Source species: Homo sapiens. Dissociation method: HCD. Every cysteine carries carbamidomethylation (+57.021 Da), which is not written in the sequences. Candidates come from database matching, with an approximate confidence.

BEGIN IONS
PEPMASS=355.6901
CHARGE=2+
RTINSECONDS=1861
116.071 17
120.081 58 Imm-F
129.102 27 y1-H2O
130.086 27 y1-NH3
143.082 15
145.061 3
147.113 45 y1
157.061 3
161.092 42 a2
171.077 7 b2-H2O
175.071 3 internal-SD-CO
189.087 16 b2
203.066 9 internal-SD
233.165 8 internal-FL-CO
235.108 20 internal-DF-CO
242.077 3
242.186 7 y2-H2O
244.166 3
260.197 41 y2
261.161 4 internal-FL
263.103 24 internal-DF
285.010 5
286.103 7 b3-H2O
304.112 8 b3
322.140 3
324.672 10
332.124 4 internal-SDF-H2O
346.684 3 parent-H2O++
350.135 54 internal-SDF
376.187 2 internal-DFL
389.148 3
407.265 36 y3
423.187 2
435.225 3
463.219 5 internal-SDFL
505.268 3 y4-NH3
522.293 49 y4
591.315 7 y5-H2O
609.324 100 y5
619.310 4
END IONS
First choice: TSDFLK (almost certain)
Modified residues: none
Chemical formula: C32H51N7O11
Calculated monoisotopic mass: 709.3647 Da
Error: +1.4 ppm
Matched intensity: 89%
Bond coverage: 5 of 5
Residues whose order the peaks leave open: none